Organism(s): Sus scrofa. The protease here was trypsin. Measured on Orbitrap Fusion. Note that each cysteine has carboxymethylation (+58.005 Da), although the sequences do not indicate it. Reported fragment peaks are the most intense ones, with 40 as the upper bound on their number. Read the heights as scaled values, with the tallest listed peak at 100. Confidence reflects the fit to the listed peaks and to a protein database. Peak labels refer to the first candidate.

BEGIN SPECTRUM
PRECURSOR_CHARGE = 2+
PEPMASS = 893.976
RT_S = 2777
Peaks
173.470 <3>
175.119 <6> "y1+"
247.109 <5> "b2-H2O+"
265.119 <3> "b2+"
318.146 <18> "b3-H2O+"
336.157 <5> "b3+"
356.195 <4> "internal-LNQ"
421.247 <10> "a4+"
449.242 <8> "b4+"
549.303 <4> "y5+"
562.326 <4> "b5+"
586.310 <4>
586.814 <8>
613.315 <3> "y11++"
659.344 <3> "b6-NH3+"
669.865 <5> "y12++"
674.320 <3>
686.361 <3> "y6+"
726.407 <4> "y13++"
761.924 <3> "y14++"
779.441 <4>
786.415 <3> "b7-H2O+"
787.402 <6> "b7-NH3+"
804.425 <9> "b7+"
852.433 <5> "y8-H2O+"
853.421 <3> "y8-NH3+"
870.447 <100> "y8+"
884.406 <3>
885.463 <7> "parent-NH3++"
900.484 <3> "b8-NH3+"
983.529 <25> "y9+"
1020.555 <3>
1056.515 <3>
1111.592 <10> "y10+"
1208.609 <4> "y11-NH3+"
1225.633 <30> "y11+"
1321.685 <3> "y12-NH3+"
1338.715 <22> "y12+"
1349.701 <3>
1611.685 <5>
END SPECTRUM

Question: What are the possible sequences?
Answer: YTAILNQIPSHSSSIR
Estimated probability: 0.99

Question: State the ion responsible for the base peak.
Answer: At m/z 870.447: y8+, corresponding to the last 8 residues (PSHSSSIR), charge 1+.

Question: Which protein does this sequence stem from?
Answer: Collagen alpha-1(XIV) chain (A0A480LFD9), residues 1654 to 1669 (other genes whose proteins hold it: 26).

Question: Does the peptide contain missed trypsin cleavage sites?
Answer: No site was missed.